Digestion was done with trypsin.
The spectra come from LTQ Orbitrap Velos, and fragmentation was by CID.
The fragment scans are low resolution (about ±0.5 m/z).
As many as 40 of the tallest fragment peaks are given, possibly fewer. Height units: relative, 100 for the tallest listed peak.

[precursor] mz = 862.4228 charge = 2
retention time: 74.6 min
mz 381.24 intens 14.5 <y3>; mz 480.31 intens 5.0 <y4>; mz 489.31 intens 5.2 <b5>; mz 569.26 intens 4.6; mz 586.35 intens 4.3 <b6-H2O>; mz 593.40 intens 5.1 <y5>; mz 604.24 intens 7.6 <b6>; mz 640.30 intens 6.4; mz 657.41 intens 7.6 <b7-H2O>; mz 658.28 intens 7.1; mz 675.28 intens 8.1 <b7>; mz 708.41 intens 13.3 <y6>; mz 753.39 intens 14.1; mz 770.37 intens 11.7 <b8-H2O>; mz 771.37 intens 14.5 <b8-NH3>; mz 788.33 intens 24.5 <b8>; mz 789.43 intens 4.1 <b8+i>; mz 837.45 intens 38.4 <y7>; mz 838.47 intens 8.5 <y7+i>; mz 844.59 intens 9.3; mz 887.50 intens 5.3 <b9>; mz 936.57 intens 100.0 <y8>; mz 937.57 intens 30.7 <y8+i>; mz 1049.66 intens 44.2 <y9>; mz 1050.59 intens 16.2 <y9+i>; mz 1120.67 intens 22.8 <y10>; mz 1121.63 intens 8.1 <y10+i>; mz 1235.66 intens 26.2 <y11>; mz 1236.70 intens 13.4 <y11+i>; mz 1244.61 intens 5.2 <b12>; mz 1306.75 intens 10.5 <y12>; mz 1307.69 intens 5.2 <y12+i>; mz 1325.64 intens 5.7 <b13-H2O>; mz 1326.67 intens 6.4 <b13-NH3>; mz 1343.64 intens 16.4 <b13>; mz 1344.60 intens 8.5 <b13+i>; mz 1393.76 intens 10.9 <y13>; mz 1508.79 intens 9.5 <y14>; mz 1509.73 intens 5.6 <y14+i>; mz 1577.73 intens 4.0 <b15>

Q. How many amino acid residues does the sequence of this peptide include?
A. The peptide has 16 residues.

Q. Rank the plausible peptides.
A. TNDSADAIVEDLVSFK
Estimated confidence: secure, 99%

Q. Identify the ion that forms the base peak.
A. The peak at m/z 936.57 comes from y8, that is, the last 8 residues (VEDLVSFK), charge 1+.

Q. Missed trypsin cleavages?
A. None present.